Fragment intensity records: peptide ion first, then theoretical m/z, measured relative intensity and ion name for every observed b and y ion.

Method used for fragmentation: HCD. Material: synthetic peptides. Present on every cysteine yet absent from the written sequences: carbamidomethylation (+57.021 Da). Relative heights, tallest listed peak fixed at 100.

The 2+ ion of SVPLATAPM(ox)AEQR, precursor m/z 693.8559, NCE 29
1. 175.119 : 3.3 = y1
2. 187.108 : 6.3 = b2
3. 284.160 : 6.9 = b3
4. 303.178 : 9.1 = y2
5. 374.176 : 7.1 = y6++
6. 397.245 : 0.9 = b4
7. 409.695 : 2.9 = y7++
8. 432.220 : 1.3 = y3
9. 468.282 : 2.7 = b5
10. 495.737 : 2.5 = y9++
11. 503.257 : 3.0 = y4
12. 552.279 : 0.8 = y10++
13. 600.806 : 100.0 = y11++
14. 650.293 : 1.3 = y5
15. 747.345 : 88.5 = y6
16. 818.383 : 29.2 = y7
17. 919.430 : 52.6 = y8
18. 990.467 : 66.2 = y9
19. 1103.551 : 14.0 = y10
20. 1200.604 : 13.3 = y11

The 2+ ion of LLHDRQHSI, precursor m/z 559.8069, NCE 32
1. 110.071 : 37.8 = imm(H)
2. 132.102 : 21.4 = y1
3. 219.134 : 26.1 = y2
4. 446.723 : 100.0 = y7++
5. 494.260 : 51.2 = b8++
6. 503.265 : 54.4 = y8++
7. 755.379 : 27.1 = y6
8. 892.438 : 54.6 = y7

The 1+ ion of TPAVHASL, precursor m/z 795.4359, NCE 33
1. 270.145 : 58.8 = b3
2. 369.213 : 29.2 = b4
3. 427.230 : 100.0 = y4
4. 506.272 : 51.9 = b5
5. 526.298 : 31.4 = y5
6. 577.309 : 56.3 = b6
7. 664.341 : 20.5 = b7

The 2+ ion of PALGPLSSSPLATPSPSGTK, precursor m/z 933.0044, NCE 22
1. 282.181 : 25.0 = b3
2. 339.203 : 35.9 = b4
3. 489.267 : 34.3 = y5
4. 549.340 : 28.7 = b6
5. 636.372 : 51.8 = b7
6. 673.352 : 100.0 = y7
7. 723.404 : 21.4 = b8
8. 763.907 : 48.3 = y16++
9. 774.399 : 50.5 = y8
10. 792.417 : 73.8 = y17++
11. 810.436 : 38.8 = b9
12. 845.436 : 35.6 = y9
13. 848.959 : 89.7 = y18++
14. 1055.573 : 72.9 = y11
15. 1091.609 : 33.6 = b12
16. 1142.605 : 48.6 = y12
17. 1192.657 : 39.5 = b13
18. 1229.637 : 51.7 = y13
19. 1316.669 : 42.4 = y14
20. 1526.806 : 28.1 = y16

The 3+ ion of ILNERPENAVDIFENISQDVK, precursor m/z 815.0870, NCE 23
1. 147.113 : 21.2 = y1
2. 227.175 : 10.7 = b2
3. 246.181 : 6.8 = y2
4. 341.218 : 1.5 = b3
5. 361.208 : 11.1 = y3
6. 362.211 : 2.1 = b6++
7. 466.738 : 1.0 = y8++
8. 483.754 : 2.1 = b8++
9. 489.267 : 10.3 = y4
10. 519.272 : 31.9 = b9++
11. 540.272 : 16.2 = y9++
12. 568.807 : 13.1 = b10++
13. 576.299 : 40.0 = y5
14. 596.814 : 7.1 = y10++
15. 626.320 : 100.0 = b11++
16. 654.328 : 1.7 = y11++
17. 682.862 : 31.0 = b12++
18. 689.383 : 12.1 = y6
19. 703.862 : 2.2 = y12++
20. 756.396 : 11.4 = b13++
21. 796.402 : 3.4 = y14++
22. 803.426 : 41.2 = y7
23. 820.918 : 15.8 = b14++
24. 852.457 : 1.7 = b7
25. 877.939 : 16.5 = b15++
26. 909.449 : 1.3 = y16++
27. 932.468 : 39.6 = y8
28. 934.481 : 26.4 = b16++
29. 966.500 : 2.8 = b8
30. 977.997 : 3.4 = b17++
31. 987.500 : 1.7 = y17++
32. 1037.537 : 14.3 = b9
33. 1042.026 : 2.9 = b18++
34. 1079.537 : 50.7 = y9
35. 1099.540 : 5.9 = b19++
36. 1109.043 : 15.2 = y19++
37. 1136.606 : 11.4 = b10
38. 1149.074 : 7.8 = b20++
39. 1165.585 : 2.5 = y20++
40. 1192.621 : 6.5 = y10
41. 1251.633 : 26.7 = b11
42. 1307.648 : 23.9 = y11
43. 1364.717 : 14.8 = b12
44. 1406.716 : 1.7 = y12
45. 1511.785 : 2.5 = b13

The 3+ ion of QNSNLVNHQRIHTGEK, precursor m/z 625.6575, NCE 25
1. 147.113 : 3.8 = y1
2. 243.109 : 16.0 = b2
3. 484.767 : 3.9 = y8++
4. 553.297 : 6.7 = y9++
5. 571.283 : 13.2 = y5
6. 610.318 : 30.1 = y10++
7. 659.852 : 50.5 = y11++
8. 716.394 : 26.9 = y12++
9. 773.416 : 31.0 = y13++
10. 816.932 : 100.0 = y14++
11. 864.930 : 6.5 = b15++
12. 873.953 : 31.3 = y15++

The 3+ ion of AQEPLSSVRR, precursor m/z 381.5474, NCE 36
1. 175.119 : 59.8 = y1
2. 200.103 : 26.7 = b2
3. 259.164 : 3.8 = y4++
4. 302.680 : 16.2 = y5++
5. 329.146 : 1.4 = b3
6. 331.220 : 1.2 = y2
7. 359.222 : 20.2 = y6++
8. 407.748 : 100.0 = y7++
9. 430.288 : 1.0 = y3
10. 472.270 : 12.1 = y8++
11. 517.320 : 6.7 = y4
12. 604.353 : 21.6 = y5
13. 717.437 : 11.2 = y6
14. 814.489 : 3.6 = y7

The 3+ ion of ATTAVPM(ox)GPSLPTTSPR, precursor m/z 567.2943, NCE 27
1. 173.092 : 12.7 = b2
2. 175.119 : 5.7 = y1
3. 272.172 : 0.9 = y2
4. 274.140 : 2.0 = b3
5. 329.680 : 41.6 = y6++
6. 345.177 : 16.7 = b4
7. 359.204 : 1.2 = y3
8. 386.222 : 2.6 = y7++
9. 444.245 : 16.8 = b5
10. 460.251 : 6.4 = y4
11. 478.264 : 2.9 = y9++
12. 506.775 : 1.4 = y10++
13. 561.299 : 8.4 = y5
14. 580.292 : 1.5 = y11++
15. 628.819 : 98.5 = y12++
16. 658.352 : 100.0 = y6
17. 678.353 : 9.3 = y13++
18. 688.333 : 0.9 = b7
19. 713.872 : 1.2 = y14++
20. 745.355 : 1.9 = b8
21. 764.395 : 1.8 = y15++
22. 771.436 : 4.0 = y7
23. 858.468 : 2.8 = y8
24. 929.440 : 3.8 = b10
25. 955.521 : 3.2 = y9
26. 1012.542 : 8.1 = y10
27. 1042.524 : 4.8 = b11
28. 1256.630 : 1.5 = y12

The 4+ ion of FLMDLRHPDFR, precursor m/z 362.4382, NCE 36
1. 175.119 : 17.7 = y1
2. 261.160 : 2.2 = b2
3. 267.637 : 9.4 = y4++
4. 305.162 : 8.0 = b7+++
5. 314.175 : 0.8 = y7+++
6. 322.187 : 100.0 = y2
7. 336.167 : 2.0 = y5++
8. 396.198 : 0.3 = y9+++
9. 414.217 : 1.0 = y6++
10. 437.214 : 18.7 = y3
11. 470.759 : 11.0 = y7++
12. 528.273 : 3.7 = y8++
13. 534.267 : 11.7 = y4
14. 593.793 : 2.2 = y9++
15. 671.326 : 4.6 = y5

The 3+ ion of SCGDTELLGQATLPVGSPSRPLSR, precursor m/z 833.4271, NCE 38
1. 175.119 : 25.7 = y1
2. 248.070 : 27.3 = b2
3. 262.151 : 5.8 = y2
4. 305.091 : 4.9 = b3
5. 406.741 : 5.7 = y7++
6. 420.118 : 16.1 = b4
7. 472.288 : 30.1 = y4
8. 478.767 : 4.8 = y9++
9. 521.166 : 3.8 = b5
10. 576.828 : 51.7 = y11++
11. 633.370 : 14.6 = y12++
12. 650.209 : 5.8 = b6
13. 683.894 : 17.9 = y13++
14. 719.412 : 24.9 = y14++
15. 763.293 : 4.6 = b7
16. 783.442 : 13.5 = y15++
17. 811.952 : 100.0 = y16++
18. 868.494 : 58.3 = y17++
19. 925.036 : 35.7 = y18++
20. 956.527 : 5.4 = y9
21. 989.558 : 16.8 = y19++
22. 1040.081 : 15.3 = y20++
23. 1097.595 : 4.9 = y21++
24. 1126.106 : 16.0 = y22++
25. 1152.648 : 17.8 = y11
26. 1265.732 : 3.8 = y12

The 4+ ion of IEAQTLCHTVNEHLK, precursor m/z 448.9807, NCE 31
1. 147.113 : 24.8 = y1
2. 243.134 : 47.4 = b2
3. 260.197 : 21.6 = y2
4. 379.854 : 3.4 = y9+++
5. 397.256 : 10.5 = y3
6. 420.732 : 3.1 = y7++
7. 442.230 : 3.4 = b4
8. 451.231 : 5.0 = y11+++
9. 489.262 : 31.8 = y8++
10. 526.298 : 7.1 = y4
11. 543.277 : 6.6 = b5
12. 569.277 : 66.6 = y9++
13. 625.819 : 30.6 = y10++
14. 640.341 : 23.3 = y5
15. 676.343 : 100.0 = y11++
16. 739.410 : 14.0 = y6
17. 740.372 : 15.5 = y12++
18. 775.891 : 3.6 = y13++
19. 840.457 : 25.4 = y7
20. 977.516 : 14.7 = y8
21. 1137.547 : 5.9 = y9

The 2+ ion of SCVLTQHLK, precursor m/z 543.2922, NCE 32
1. 147.113 : 11.4 = y1
2. 248.070 : 100.0 = b2
3. 260.197 : 8.1 = y2
4. 347.138 : 34.7 = b3
5. 370.227 : 1.2 = y6++
6. 397.256 : 23.7 = y3
7. 419.761 : 4.9 = y7++
8. 460.222 : 4.1 = b4
9. 499.776 : 8.9 = y8++
10. 525.314 : 9.3 = y4
11. 626.362 : 61.4 = y5
12. 739.446 : 98.2 = y6
13. 826.388 : 4.0 = b7
14. 838.515 : 88.9 = y7
15. 939.472 : 3.4 = b8
16. 998.545 : 1.1 = y8

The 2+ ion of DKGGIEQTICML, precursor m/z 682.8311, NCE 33
1. 132.102 : 61.6 = y1
2. 244.129 : 16.3 = b2
3. 263.142 : 100.0 = y2
4. 301.151 : 4.9 = b3
5. 358.172 : 9.8 = b4
6. 364.682 : 8.0 = b7++
7. 415.206 : 18.6 = b8++
8. 423.173 : 72.1 = y3
9. 471.256 : 36.0 = b5
10. 471.748 : 6.2 = b9++
11. 551.763 : 3.8 = b10++
12. 600.299 : 31.7 = b6
13. 728.357 : 30.9 = b7
14. 829.405 : 45.9 = b8
15. 942.489 : 52.5 = b9
16. 1102.520 : 31.5 = b10
17. 1233.560 : 7.7 = b11

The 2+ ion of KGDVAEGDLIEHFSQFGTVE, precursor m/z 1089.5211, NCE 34
1. 148.060 : 10.8 = y1
2. 186.124 : 18.6 = b2
3. 247.129 : 34.9 = y2
4. 301.151 : 85.5 = b3
5. 348.177 : 6.1 = y3
6. 400.219 : 49.5 = b4
7. 471.256 : 40.9 = b5
8. 552.266 : 20.1 = y5
9. 564.283 : 5.1 = b11++
10. 600.299 : 46.8 = b6
11. 632.812 : 100.0 = b12++
12. 657.320 : 12.8 = b7
13. 680.325 : 6.3 = y6
14. 706.346 : 54.0 = b13++
15. 749.862 : 61.5 = b14++
16. 761.365 : 2.7 = y13++
17. 767.357 : 8.0 = y7
18. 772.347 : 57.9 = b8
19. 813.892 : 69.2 = b15++
20. 885.431 : 41.2 = b9
21. 887.426 : 33.5 = b16++
22. 914.425 : 3.8 = y8
23. 915.936 : 27.0 = b17++
24. 966.460 : 20.0 = b18++
25. 998.515 : 42.5 = b10
26. 1015.995 : 11.7 = b19++
27. 1051.484 : 20.6 = y9
28. 1127.558 : 62.8 = b11
29. 1180.527 : 6.9 = y10
30. 1264.617 : 27.2 = b12
31. 1293.611 : 3.0 = y11
32. 1411.685 : 10.8 = b13